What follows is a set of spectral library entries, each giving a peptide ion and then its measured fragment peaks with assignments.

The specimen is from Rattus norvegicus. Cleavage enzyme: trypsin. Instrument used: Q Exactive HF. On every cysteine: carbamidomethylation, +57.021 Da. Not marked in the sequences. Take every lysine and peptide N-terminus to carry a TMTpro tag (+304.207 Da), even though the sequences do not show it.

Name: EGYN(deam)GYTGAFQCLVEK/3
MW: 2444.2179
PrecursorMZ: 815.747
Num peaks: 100
110.0712 2
120.0808 51 F immonium
136.0757 43 Y immonium
146.0924 4
159.0764 6 internal-TG
165.1023 5
181.0608 2
185.1648 3
191.1179 3 internal-AF-CO
193.0970 2
198.0873 4
204.0865 2
219.1128 2 internal-AF
230.1136 6 internal-TGA
230.1702 9
232.1771 3
233.1802 4
246.1270 10 internal-CL-CO
247.1078 3
272.0701 3
274.1221 7 internal-CL
276.1344 20 internal-FQ
289.0966 7 internal-QC
293.1602 3
304.1293 6
305.2144 10 cleaved tag
311.1713 2
323.2252 4
328.1295 2
345.1559 9
348.2566 2
373.1909 3 internal-CLV
376.2516 2
377.1819 2 internal-TGAF
385.1543 4
388.2880 5
402.1805 3 internal-QCL
404.1923 2 internal-GAFQ
418.2987 2
419.1588 2
434.2570 10 b1+
436.1650 5 internal-FQC
451.3200 54 y1+
489.3358 2
491.2784 6 b2+
505.2404 2
562.3524 13 y2-H2O+
579.3599 3
580.3625 100 y2+
607.4171 2
626.3482 4 a3+
654.3422 17 b3+
661.4207 3 y3-H2O+
678.4290 2
679.4312 72 y3+
689.4167 2
699.4148 3
769.3690 40 b4+
774.5033 2 y4-H2O+
792.5151 31 y4+
825.3883 2
826.3912 71 b5+
934.5332 3 y5-H2O+
943.4479 7
952.5459 27 y5+
961.4590 23 a6+
971.4436 5 b6-H2O+
988.4547 2
989.4539 60 b6+
1044.4955 2
1046.4752 4
1054.4801 10
1062.5938 6 y6-H2O+
1063.5825 6 y6-NH3+
1072.4906 44 b7-H2O+
1080.6049 8 y6+
1090.5016 34 b7+
1101.5177 5
1111.5013 4
1129.5121 59 b8-H2O+
1147.5227 41 b8+
1172.5533 3
1183.5967 4
1190.5657 13 a9+
1200.5491 13 b9-H2O+
1218.5605 85 b9+
1227.6783 3 y7+
1337.6327 5 a10+
1347.6187 3 b10-H2O+
1365.6292 26 b10+
1382.6569 2
1474.8640 2
1475.6772 2 b11-H2O+
1493.6870 7 b11+
1544.6981 2
1562.7043 4
1630.3936 2
1654.7198 6
1949.1866 2
3100.6511 7
Probability: 0.99